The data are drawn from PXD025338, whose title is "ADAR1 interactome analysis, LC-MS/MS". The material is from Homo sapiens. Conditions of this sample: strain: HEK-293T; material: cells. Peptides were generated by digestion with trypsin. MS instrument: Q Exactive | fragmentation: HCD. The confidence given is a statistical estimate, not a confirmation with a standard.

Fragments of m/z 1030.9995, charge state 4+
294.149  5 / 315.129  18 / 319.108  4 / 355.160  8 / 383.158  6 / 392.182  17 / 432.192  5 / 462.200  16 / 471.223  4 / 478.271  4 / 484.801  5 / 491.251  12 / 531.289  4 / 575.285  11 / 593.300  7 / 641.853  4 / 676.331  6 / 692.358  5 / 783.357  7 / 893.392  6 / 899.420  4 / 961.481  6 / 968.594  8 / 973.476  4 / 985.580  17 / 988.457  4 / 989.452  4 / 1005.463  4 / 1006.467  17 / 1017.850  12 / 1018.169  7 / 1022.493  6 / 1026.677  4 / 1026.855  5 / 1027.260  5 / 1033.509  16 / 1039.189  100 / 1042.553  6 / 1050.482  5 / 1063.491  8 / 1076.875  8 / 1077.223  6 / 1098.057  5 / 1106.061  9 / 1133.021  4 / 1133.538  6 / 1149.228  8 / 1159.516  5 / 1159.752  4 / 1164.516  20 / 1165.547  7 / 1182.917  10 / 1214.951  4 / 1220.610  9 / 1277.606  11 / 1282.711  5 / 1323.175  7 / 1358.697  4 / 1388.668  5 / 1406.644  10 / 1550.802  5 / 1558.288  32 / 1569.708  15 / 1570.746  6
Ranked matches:
  NAEFLTCNIPTSNASNNM(ox)VTTEKVENGQEPVIKLENR (very likely)
Modified residues: oxidation on M18; Molecular formula: C172H282N50O63S2; Calculated mass: 4119.9841 Da; Error: -3.7 ppm; Intensity explained: 54%; Cleavages seen: 12 of 36; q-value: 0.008; Protein match: Double-stranded RNA-specific adenosine deaminase (ADAR, P55265); Precursor neutral mass: 4119.969 Da; Residues whose order the peaks leave open: N1-E3, C7-N8, P10-N13, S15-V19, T20-N26, G27-E29, P30-K33, L34-R37
Explained peaks: 315.129 b3 | 319.108 int(TCN) | 355.160 int(QEP) | 432.192 int(LTCN) | 462.200 b4 | 471.223 int(PTSNA) | 484.801 y8^2 | 491.251 int(EFLT) | 531.289 y4 | 575.285 b5 | 641.853 y11^2 | 676.331 b6 | 893.392 b8 | 968.594 y8 | 988.457 b9-18 | 989.452 b9-17 | 1006.467 b9 | 1039.189 y28^3 | 1042.553 y18^2 | 1076.875 y29^3 | 1149.228 y31^3 | 1182.917 y32^3 | 1220.610 y33^3 | 1282.711 y11 | 1323.175 y23^2 | 1358.697 y24^2 | 1558.288 y28^2